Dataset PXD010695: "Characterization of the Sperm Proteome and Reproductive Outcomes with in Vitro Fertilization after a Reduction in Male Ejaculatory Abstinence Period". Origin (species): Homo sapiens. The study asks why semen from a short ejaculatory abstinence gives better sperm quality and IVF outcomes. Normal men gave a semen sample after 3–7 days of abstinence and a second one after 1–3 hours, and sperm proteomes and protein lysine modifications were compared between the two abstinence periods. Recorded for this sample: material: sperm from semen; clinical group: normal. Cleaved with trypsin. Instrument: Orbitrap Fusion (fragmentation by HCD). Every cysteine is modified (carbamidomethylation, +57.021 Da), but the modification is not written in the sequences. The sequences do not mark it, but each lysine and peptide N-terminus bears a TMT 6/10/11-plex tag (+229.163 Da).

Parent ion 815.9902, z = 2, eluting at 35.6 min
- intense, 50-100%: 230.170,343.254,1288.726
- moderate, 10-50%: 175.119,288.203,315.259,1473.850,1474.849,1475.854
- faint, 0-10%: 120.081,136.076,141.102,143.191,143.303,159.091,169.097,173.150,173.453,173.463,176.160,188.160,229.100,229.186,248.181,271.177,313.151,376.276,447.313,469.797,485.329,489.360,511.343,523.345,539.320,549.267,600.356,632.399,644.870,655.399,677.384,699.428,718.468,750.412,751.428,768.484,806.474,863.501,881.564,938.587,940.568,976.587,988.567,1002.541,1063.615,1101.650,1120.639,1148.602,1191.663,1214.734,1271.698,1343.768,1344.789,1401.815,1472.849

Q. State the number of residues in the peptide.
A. 13 residues long.

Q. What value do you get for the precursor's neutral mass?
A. Neutral mass = 2 × (m/z − 1.00728) = 1629.966 Da.

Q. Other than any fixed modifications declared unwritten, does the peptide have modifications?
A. No, there is none to report.

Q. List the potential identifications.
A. {"LPAGSILGYLELR": "secure"}

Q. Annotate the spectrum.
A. 175.119 (y1); 288.203 (y2); 750.412 (y6); 863.501 (y7); 976.587 (y8); 1063.615 (y9); 1120.639 (y10); 1191.663 (y11); 1288.726 (y12); 644.870 (y12++); 343.254 (b1); 511.343 (b3); 655.399 (b5); 768.484 (b6); 881.564 (b7); 938.587 (b8); 1101.650 (b9); 1214.734 (b10); 1343.768 (b11); 271.177 (y2-NH3); 1271.698 (y12-NH3); 315.259 (a1); 141.102 (internal PA-CO); 169.097 (internal PA); 313.151 (internal PAGS); 539.320 (internal PAGSIL); 136.076 (immonium Y); 230.170 (intact tag)

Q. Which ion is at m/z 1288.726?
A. The peak at m/z 1288.726 is the ion y12, which here means the last 12 residues (PAGSILGYLELR), charge 1+.